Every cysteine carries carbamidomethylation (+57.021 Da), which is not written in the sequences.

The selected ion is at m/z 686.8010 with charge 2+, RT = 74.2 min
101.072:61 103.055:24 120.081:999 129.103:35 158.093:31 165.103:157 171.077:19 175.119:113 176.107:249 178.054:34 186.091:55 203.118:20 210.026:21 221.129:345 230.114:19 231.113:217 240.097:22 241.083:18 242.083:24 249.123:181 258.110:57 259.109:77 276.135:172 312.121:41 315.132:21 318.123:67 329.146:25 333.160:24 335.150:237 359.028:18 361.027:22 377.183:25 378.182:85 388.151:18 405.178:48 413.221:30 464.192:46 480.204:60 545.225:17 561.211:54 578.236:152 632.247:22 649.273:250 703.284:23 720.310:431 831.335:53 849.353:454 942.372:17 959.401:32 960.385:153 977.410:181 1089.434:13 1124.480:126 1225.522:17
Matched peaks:
175.119  y1
335.150  y2
464.192  y3
578.236  y4
649.273  y5
720.310  y6
849.353  y7
977.410  y8
1124.480  y9
1225.522  y10
249.123  b2
158.093  y1-NH3
318.123  y2-NH3
561.211  y4-NH3
632.247  y5-NH3
703.284  y6-NH3
831.335  y7-H2O
959.401  y8-H2O
960.385  y8-NH3
480.204  y8-H2O²⁺
231.113  b2-H2O
378.182  b3-H2O
221.129  a2
230.114  int(QE-CO)
240.097  int(QE-H2O)
258.110  int(QE)
276.135  int(FQ)
315.132  int(ANE)
329.146  int(QEA)
377.183  int(TFQ)
405.178  int(FQE)
101.072  Imm-Q
120.081  Imm-F
Sequences that fit: {"FTFQEAANECR": "99%"}
PTMs: only the fixed ones
Matched intensity: 84%
Bond coverage: 10 of 10
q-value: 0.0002
Protein: Aggrecan core protein (ACAN, P16112)
Location: 264-274
Neutral mass: 1371.587 Da

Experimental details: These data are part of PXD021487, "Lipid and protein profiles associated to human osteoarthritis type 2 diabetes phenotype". Biological source: Homo sapiens. Recorded for this sample: material: cartilage; clinical group: osteoarthritis. Digestion enzyme: trypsin. How were the spectra acquired? On Q Exactive, using HCD.